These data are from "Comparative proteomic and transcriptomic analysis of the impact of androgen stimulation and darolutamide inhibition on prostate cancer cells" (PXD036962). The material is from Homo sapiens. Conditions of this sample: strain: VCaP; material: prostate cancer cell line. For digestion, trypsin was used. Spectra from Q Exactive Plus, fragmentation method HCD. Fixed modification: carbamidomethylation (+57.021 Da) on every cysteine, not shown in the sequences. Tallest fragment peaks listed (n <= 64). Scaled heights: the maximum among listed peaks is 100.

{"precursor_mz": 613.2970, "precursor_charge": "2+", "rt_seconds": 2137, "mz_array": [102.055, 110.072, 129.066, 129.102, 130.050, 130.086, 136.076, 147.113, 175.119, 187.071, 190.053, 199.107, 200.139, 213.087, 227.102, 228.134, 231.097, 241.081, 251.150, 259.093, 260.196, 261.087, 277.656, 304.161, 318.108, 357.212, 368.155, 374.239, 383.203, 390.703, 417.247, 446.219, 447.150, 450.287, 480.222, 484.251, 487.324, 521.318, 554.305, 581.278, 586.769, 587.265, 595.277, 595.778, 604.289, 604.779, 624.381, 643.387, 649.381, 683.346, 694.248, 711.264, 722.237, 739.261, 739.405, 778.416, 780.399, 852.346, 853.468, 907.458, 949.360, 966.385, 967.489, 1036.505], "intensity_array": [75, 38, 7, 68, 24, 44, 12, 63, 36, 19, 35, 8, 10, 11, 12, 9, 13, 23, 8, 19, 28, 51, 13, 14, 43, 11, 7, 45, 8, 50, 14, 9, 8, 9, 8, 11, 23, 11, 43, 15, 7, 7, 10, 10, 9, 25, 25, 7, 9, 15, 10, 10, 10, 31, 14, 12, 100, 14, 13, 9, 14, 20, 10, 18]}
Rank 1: (+27.99)-TENNDHINLK
Estimated probability: 0.90
Formula: C50H80N16O20 | Theoretical neutral mass: 1224.5735 Da | Explained intensity: 52% | Backbone bonds with an ion: 8 of 9 | Species: Homo sapiens | Order taken from the database: none
Assigned peaks: 102.055 a(1); 110.072 imm H; 129.102 y(1)-H2O; 130.050 b(1); 130.086 y(1)-NH3; 147.113 y(1); 200.139 internal IN-CO; 228.134 internal IN; 231.097 a(2); 241.081 b(2)-H2O; 251.150 internal HI; 259.093 b(2); 260.196 y(2); 357.212 y(3)-NH3; 374.239 y(3); 480.222 internal NDHI; 484.251 y(8)^2+; 487.324 y(4); 604.289 prec-H2O^2+; 604.779 prec-NH3^2+; 624.381 y(5); 711.264 a(6); 722.237 b(6)-NH3; 739.261 b(6); 739.405 y(6); 852.346 b(7); 949.360 b(8)-NH3; 966.385 b(8); 967.489 y(8)